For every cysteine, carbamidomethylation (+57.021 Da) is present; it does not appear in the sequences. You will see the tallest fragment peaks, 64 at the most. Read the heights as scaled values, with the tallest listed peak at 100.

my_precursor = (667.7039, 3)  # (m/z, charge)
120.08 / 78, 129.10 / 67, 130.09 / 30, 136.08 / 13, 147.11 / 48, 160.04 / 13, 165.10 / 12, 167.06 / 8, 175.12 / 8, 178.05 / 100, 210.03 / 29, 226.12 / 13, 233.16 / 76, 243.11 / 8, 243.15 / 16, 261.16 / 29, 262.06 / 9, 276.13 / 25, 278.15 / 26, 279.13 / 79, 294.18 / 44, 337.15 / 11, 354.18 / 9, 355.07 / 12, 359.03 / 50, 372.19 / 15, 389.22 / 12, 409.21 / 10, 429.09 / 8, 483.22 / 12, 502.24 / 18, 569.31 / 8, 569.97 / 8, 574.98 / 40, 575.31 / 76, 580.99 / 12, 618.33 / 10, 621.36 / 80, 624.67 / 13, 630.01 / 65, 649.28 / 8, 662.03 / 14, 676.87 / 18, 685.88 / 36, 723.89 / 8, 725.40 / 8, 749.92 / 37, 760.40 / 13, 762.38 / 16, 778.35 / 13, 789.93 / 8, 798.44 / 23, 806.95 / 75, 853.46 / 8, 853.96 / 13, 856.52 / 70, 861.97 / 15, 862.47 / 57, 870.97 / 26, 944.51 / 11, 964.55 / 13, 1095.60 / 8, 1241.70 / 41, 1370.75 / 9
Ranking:
#1 IFQNKEPLIRPTASQMK, secure, 99%
PTMs: none; Elemental formula: C89H149N25O25S; Monoisotopic mass: 2000.0877 Da; Precursor error: +1.1 ppm; Matched intensity: 53%; Backbone bonds with an ion: 9 of 16; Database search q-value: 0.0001; Residues whose order the peaks leave open: P7-R10, P11-Q15
Fragment annotation: {"147.11": "y1", "278.15": "y2", "762.38": "y7", "1241.70": "y11", "621.36": "y11^2+", "1370.75": "y12", "685.88": "y12^2+", "749.92": "y13^2+", "806.95": "y14^2+", "870.97": "y15^2+", "580.99": "y15^3+", "944.51": "y16^2+", "630.01": "y16^3+", "261.16": "b2", "389.22": "b3", "760.40": "b6", "129.10": "y1-18", "130.09": "y1-17", "676.87": "y12-18^2+", "861.97": "y15-18^2+", "372.19": "b3-17", "789.93": "b14-17^2+", "853.96": "b15-17^2+", "233.16": "a2", "662.03": "p-17^3+", "243.11": "int QN", "243.15": "int NK", "276.13": "int FQ", "120.08": "Imm-F"}

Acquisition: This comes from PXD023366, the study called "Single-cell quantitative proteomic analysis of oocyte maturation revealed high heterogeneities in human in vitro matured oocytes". Sample: Homo sapiens. Recorded for this sample: material: oocyte (single cell); time: metaphase II; treatment: in vitro maturation. The digesting enzyme was trypsin. Mass spectrometer: Q Exactive HF. Fragmentation method: HCD.